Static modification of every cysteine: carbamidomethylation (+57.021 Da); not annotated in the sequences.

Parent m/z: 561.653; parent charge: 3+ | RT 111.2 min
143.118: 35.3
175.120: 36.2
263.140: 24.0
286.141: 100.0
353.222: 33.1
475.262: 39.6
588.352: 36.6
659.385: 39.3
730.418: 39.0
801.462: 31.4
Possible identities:
1) LDGIPSSVLAAALTQAR: probable, 90%
Modified residues: none; Chemical formula: C73H127N21O24; Share of listed intensity explained: 78%; Bonds covered: 7 of 16; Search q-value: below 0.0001; Measured neutral mass: 1681.937 Da; Order not shown by the fragments: L1-G3, I4-L9, T14-A16
Interpreted peaks:
175.120  y(1)
286.141  b(3)
475.262  y(4)
588.352  y(5)
659.385  y(6)
730.418  y(7)
801.462  y(8)

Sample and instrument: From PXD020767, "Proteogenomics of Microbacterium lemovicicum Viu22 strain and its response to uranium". The sample under study is from Microbacterium sp. LEw-1055. The sample: strain: Viu22. Protein digestion was performed with trypsin. The peptides were measured on Q Exactive HF.